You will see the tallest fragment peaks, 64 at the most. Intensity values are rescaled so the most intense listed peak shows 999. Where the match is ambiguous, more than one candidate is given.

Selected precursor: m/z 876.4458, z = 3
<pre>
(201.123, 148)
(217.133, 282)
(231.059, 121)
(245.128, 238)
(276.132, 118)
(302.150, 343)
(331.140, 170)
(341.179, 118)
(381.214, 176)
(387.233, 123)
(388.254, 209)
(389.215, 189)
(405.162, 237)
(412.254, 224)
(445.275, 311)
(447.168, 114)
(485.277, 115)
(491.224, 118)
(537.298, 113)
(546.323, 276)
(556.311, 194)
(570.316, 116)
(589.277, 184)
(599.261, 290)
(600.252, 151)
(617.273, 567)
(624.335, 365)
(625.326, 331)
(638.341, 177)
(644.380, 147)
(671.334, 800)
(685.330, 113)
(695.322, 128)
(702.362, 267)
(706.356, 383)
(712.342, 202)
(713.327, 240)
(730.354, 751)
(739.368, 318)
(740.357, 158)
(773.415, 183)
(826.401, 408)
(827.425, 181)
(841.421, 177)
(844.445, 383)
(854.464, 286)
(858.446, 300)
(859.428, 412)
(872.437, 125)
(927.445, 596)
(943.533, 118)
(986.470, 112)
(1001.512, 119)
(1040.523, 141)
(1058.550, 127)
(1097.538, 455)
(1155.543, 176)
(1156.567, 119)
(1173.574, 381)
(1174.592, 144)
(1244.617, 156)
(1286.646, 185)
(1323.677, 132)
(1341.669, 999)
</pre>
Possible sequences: {"QFLLAAEAVDDIPFGITSN(deam)SGVFSK": 0.98}
Mods: deamidation on N19 | Chemical formula: C120H183N27O39 | Share of listed intensity explained: 50% | Bond coverage: 18 of 24 | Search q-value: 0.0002
Ions assigned: [(217.13, "PF-CO internal"), (231.06, "DD internal"), (245.13, "PF internal"), (276.13, "b2"), (302.15, "PFG internal"), (381.21, "y3"), (389.22, "b3"), (485.28, "b4-NH3"), (537.30, "y5"), (556.31, "b5-NH3"), (624.34, "y6"), (644.38, "b6"), (671.33, "y13 2+"), (739.37, "y7"), (773.42, "b7"), (826.40, "y8"), (827.43, "b8-NH3"), (844.45, "b8"), (927.45, "y9"), (943.53, "b9"), (1040.52, "y10"), (1058.55, "b10"), (1097.54, "y11"), (1156.57, "b11-NH3"), (1173.57, "b11"), (1244.62, "y12"), (1286.65, "b12"), (1323.68, "y13-H2O"), (1341.67, "y13")]

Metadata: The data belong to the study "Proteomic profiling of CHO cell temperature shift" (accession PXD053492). Species sampled: Cricetulus griseus. Experimental condition: strain: CHO-K1 (monoclonal antibody producing); material: cells; medium: SFM-II; treatment: 37 °C (no shift). The protease used was trypsin. Instrument: Orbitrap Eclipse, HCD.